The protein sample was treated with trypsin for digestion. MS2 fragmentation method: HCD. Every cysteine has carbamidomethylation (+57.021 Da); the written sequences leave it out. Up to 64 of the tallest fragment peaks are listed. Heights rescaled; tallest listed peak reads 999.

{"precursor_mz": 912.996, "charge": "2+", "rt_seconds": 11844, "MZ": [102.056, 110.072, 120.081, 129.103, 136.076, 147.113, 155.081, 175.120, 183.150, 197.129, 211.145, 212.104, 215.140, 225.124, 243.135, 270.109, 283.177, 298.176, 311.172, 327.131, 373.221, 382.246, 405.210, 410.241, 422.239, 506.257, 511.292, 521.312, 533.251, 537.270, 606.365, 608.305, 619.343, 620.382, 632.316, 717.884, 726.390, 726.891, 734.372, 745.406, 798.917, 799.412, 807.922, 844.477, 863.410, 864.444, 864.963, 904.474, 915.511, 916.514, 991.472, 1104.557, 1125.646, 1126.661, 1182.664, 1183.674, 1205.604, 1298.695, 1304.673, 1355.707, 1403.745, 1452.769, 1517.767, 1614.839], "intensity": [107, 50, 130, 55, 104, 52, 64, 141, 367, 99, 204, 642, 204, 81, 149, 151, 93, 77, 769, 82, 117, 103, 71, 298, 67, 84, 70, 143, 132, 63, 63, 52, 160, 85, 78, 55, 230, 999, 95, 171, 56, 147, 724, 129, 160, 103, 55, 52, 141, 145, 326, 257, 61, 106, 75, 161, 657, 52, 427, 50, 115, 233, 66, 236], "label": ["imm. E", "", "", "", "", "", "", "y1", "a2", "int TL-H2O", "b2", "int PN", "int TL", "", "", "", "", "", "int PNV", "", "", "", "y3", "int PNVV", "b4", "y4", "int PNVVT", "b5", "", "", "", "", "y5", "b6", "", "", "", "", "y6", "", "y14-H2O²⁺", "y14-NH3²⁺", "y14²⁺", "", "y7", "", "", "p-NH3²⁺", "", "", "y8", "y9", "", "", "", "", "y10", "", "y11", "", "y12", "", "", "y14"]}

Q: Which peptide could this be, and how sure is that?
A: PLPNVVTLQQ(deam)DITTER, probability 0.95

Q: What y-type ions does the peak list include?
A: y1, y3, y4, y5, y6, y7, y8, y9, y10, y11, y12 and y14.

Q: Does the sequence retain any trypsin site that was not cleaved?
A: None were missed.

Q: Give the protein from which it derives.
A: pre-rRNA 2'-O-ribose RNA methyltransferase FTSJ3 (FTSJ3, Q8IY81), residues 82 to 97.

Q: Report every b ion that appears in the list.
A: b2, b4, b5 and b6.